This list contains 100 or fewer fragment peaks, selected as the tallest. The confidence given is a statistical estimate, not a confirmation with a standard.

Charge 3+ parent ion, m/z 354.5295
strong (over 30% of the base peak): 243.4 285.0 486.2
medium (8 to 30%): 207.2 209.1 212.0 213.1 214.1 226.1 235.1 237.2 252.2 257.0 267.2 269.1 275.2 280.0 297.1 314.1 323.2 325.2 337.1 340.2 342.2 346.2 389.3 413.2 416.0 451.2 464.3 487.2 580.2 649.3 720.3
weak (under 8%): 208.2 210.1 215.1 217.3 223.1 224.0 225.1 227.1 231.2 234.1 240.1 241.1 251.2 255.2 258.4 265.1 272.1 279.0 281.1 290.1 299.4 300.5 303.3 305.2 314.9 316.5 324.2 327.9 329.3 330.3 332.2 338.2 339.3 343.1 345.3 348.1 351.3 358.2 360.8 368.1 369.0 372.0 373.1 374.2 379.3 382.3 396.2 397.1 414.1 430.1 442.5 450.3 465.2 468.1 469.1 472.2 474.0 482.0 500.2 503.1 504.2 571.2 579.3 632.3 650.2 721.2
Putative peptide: VNQAYPNKK
Confidence in the match: 0.99
Modifications: none
Error: +0.1 ppm
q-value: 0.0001
Protein match: Uncharacterized phosphatase PhoE (phoE, O07617)
Position in protein: 125-133
Measured neutral mass: 1060.567 Da
Order not shown by the fragments: V1-N2
Ions assigned: 207.2 (b4^2+), 214.1 (b2), 243.4 (y4^2+), 275.2 (y2), 314.1 (a3), 325.2 (y5^2+), 337.1 (b6^2+), 342.2 (b3), 389.3 (y3), 413.2 (b4), 414.1 (b4 isotope), 486.2 (y4), 487.2 (y4 isotope), 649.3 (y5), 650.2 (y5 isotope)

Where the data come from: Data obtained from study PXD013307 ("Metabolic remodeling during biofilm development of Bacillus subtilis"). Source organism: Bacillus subtilis subsp. subtilis NCIB 3610 = ATCC 6051 = DSM 10. Sample details: strain: NCIB 3610; material: pellicle biofilm cells; time: 32 h. Peptides were generated by digestion with trypsin. Peptide fragmentation: HCD. Fragments were measured at unit resolution, so match them within 0.5 m/z.